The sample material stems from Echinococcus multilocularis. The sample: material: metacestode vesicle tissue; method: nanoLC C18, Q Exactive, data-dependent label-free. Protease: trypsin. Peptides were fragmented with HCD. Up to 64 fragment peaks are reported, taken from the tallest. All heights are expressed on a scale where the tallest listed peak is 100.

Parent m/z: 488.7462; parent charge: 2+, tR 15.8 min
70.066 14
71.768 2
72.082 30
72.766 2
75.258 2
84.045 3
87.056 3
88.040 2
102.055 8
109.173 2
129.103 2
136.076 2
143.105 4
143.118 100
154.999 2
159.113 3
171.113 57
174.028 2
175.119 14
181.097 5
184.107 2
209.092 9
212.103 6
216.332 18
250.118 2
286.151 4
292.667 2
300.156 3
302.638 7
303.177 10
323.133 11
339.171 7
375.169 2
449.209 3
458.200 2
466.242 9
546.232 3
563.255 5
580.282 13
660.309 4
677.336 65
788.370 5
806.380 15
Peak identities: [(70.066, "P immonium"), (72.082, "V immonium"), (84.045, "E-H2O immonium"), (87.056, "N immonium"), (102.055, "E immonium"), (136.076, "Y immonium"), (143.118, "a2"), (171.113, "b2"), (175.119, "y1"), (184.107, "PN-CO internal"), (212.103, "PN internal"), (286.151, "y2-NH3"), (300.156, "b3"), (303.177, "y2"), (339.171, "y5++"), (375.169, "PNY internal"), (449.209, "y3-NH3"), (466.242, "y3"), (563.255, "y4-NH3"), (580.282, "y4"), (660.309, "y5-NH3"), (677.336, "y5"), (788.370, "y6-H2O"), (806.380, "y6")]
Possible sequences:
- AVEPNYQR, probability 99%
Chemical formula: C42H65N13O14
Monoisotopic mass: 975.4774 Da
Bonds covered: 6 of 7
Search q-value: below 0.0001
Source protein: Mitochondrial import receptor subunit tom34 (EmuJ_000887500, A0A068Y8X6)
Location: 219-226
Precursor neutral mass: 975.478 Da
Order not shown by the fragments: A1-V2